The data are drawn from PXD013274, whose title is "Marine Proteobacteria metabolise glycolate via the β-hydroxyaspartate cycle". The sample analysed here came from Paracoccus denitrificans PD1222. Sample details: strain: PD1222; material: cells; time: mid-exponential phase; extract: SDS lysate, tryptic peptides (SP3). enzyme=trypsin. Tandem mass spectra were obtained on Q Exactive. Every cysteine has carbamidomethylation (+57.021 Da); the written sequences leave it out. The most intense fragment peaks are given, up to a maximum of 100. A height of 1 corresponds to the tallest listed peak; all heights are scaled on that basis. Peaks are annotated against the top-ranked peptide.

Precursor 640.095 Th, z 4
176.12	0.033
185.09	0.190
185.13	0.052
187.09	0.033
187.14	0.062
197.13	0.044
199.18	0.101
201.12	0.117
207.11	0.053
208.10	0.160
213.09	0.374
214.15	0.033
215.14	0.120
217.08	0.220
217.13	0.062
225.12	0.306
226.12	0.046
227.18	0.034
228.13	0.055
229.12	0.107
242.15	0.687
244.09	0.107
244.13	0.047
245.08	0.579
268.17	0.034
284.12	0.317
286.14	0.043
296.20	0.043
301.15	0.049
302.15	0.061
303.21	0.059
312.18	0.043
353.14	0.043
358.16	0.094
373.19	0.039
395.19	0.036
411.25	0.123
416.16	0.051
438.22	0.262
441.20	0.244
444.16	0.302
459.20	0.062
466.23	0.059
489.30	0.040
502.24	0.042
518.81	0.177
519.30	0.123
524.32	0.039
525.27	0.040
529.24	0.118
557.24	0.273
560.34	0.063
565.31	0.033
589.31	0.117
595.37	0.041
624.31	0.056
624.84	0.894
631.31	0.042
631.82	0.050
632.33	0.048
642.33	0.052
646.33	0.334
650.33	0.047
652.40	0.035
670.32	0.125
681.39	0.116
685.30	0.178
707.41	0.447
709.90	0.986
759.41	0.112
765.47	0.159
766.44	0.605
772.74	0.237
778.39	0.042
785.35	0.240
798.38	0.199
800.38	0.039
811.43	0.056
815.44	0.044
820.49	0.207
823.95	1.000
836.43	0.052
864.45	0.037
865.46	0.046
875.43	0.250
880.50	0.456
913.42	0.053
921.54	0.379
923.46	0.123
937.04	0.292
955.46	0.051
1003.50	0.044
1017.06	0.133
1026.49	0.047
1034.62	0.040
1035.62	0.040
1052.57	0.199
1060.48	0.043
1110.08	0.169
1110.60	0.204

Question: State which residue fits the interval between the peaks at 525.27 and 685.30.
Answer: gap=160.03; residue=cysteine (C) with carbamidomethylation; residue mass=160.03

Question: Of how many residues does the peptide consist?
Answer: It has 23 residues.

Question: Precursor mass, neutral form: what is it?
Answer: Result 2556.351 Da; calc: (m/z − 1.00728) × 4.

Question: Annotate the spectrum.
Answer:
y2 +HR: 312.18
y3 +V: 411.25
y4 +L: 524.32
y5 +A: 595.37
y7 +GL: 765.47
y8 +D: 880.50
y9(2+) +R: 518.81
y11(2+) +PD: 624.84
y12(2+) +L: 681.39
y13(2+) +G: 709.90
y14(2+) +L: 766.44
y15(2+) +D: 823.95
y17(2+) +LI: 937.04
y18(2+) +C: 1017.06
y19(2+) +A: 1052.57
y20(2+) +D: 1110.08
y21(3+) +P: 772.74
y22(3+) +Q: 815.44
b2 +IQ: 242.15
b5 +PDA: 525.27
b6 +C: 685.30
b7 +L: 798.38
b9 +ID: 1026.49
b2-NH3: 225.12
a2: 214.15
internal PD-CO: 185.09
internal LA: 185.13
internal LI-CO: 199.18
internal ID-CO: 201.12
internal PD: 213.09
internal QP: 226.12
internal LI: 227.18
internal ID: 229.12
internal GLP: 268.17
internal PDA: 284.12
internal DLG: 286.14
internal PDAC: 444.16
internal CLID: 502.24
internal PDACL: 557.24
internal PDACLI: 670.32

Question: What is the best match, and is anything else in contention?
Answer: IQPDACLIDLGLPDRDGLALVHR
How sure: 99%
Other contenders: none

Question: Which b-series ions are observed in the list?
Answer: b2, b5, b6, b7 and b9.

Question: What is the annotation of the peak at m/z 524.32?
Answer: The signal at m/z 524.32 corresponds to y4, namely the last 4 residues (LVHR), charge 1+.